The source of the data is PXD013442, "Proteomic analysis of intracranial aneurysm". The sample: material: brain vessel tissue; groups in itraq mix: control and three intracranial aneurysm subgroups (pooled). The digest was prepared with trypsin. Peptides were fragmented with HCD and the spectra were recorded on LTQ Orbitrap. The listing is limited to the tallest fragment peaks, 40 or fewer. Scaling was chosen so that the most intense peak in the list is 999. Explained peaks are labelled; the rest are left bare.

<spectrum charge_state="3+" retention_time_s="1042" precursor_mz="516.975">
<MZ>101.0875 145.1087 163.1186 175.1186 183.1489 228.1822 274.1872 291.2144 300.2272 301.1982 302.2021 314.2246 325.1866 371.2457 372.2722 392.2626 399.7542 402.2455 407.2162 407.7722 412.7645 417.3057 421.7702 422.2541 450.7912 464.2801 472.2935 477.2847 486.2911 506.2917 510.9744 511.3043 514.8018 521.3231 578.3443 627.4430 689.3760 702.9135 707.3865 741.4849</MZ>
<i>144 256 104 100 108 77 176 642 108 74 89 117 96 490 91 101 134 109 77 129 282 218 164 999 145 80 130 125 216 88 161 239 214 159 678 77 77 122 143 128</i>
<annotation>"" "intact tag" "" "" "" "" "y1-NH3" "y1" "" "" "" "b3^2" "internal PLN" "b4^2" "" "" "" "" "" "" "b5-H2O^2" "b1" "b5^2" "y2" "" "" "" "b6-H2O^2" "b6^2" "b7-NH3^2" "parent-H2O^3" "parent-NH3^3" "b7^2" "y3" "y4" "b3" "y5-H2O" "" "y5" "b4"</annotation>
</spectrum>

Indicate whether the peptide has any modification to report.
Yes. Modification(s): an iTRAQ 4-plex tag on the N-terminus, an iTRAQ 4-plex tag on K1 and an iTRAQ 4-plex tag on K10.

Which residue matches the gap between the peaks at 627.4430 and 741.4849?
Taking the difference yields 114.0419, in agreement with asparagine (N), residue mass 114.0429.

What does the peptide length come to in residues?
10 residues long.

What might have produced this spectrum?
[iTRAQ4plex]-K[iTRAQ4plex]PLNTEGVMK[iTRAQ4plex], very high, 99%

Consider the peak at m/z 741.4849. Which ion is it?
m/z 741.4849 is labelled b4, which refers to the first 4 residues (KPLN), charge 1+.

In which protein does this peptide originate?
Coagulation factor XIII A chain (F13A1, P00488), residues 505 to 514.